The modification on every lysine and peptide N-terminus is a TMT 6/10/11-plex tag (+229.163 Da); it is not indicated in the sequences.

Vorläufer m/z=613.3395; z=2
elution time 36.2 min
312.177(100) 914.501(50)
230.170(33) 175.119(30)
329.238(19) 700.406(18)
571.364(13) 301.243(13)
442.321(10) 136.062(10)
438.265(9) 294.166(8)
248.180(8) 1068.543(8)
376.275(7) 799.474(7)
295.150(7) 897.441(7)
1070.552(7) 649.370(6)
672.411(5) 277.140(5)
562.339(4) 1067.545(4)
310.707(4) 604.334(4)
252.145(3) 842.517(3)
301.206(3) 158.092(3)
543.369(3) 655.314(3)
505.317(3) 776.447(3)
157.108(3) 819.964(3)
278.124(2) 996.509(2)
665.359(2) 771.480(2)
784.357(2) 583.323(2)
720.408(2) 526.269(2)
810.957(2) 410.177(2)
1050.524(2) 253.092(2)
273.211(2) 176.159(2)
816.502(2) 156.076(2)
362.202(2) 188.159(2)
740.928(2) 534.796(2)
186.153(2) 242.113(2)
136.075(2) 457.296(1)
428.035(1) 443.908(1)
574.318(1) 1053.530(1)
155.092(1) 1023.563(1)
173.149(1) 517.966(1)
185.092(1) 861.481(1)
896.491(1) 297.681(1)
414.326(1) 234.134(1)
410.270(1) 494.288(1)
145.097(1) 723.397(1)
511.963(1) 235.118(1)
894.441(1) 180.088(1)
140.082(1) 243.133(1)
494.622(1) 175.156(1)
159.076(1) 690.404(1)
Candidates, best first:
1. VLEEVDHR (prob. 0.99)
Modified residues: only the fixed ones | Elemental formula: C50[13C]4H89N14[15N]O17 | Calculated mass: 1224.6665 Da | Intensity explained: 69% | Protein's organism: Drosophila melanogaster | Precursor neutral mass: 1224.664 Da | Residues whose order the peaks leave open: none
What each peak is:
157.11	y1-H2O
158.09	y1-NH3
175.12	y1
230.17	tag ion
243.13	LE internal
253.09	DH internal
294.17	y2-H2O
295.15	y2-NH3
301.24	a1
312.18	y2
329.24	b1
410.18	y3-NH3
414.33	a2
442.32	b2
526.27	y4
543.37	a3
571.36	b3
604.33	parent-H2O++
655.31	y5
672.41	a4
700.41	b4
771.48	a5
784.36	y6
799.47	b5
896.49	b6-H2O
897.44	y7
914.50	b6

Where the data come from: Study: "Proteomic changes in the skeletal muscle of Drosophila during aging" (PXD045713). Source organism: Drosophila melanogaster. Experimental condition: run type: fraction series; strain: w1118; material: thorax (skeletal muscle), male; mixed conditions: age 1 week and 8 weeks; fraction: 3. The enzyme used for digestion was trypsin. Which instrument and fragmentation? Orbitrap Fusion and HCD.